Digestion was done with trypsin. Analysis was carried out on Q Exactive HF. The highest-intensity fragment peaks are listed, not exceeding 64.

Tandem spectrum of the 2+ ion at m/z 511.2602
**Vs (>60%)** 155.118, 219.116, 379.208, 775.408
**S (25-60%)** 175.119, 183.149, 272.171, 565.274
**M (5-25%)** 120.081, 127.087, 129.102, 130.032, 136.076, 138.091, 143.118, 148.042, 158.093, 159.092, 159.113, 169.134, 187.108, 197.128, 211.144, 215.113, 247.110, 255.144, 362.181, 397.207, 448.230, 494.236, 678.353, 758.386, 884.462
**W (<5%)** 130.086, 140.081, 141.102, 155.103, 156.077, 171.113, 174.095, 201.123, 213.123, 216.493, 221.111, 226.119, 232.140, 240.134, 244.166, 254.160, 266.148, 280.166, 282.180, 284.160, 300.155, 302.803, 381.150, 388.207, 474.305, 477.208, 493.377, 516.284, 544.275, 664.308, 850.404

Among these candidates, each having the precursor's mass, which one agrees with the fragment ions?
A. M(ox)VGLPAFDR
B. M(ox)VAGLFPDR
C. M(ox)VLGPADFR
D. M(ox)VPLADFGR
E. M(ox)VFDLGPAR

D, that is, M(ox)VPLADFGR. Per candidate, the matched b and y ions number 4 for A, 4 for B, 4 for C, 9 for D and 4 for E.

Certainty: 0.99
Fragment ions: F immonium = 120.081; y1-17 = 158.093; int VP-28 = 169.134; y1 = 175.119; int PL-28 = 183.149; int VP = 197.128; int PL = 211.144; y2-17 = 215.113; a2 = 219.116; y2 = 232.140; b2 = 247.110; b3-64 = 280.166; int PLA = 282.180; int LAD = 300.155; y3-17 = 362.181; y3 = 379.208; y7^2 = 388.207; int PLAD = 397.207; y4-17 = 477.208; y4 = 494.236; int PLADF = 544.275; y5 = 565.274; y6 = 678.353; y7-17 = 758.386; y7 = 775.408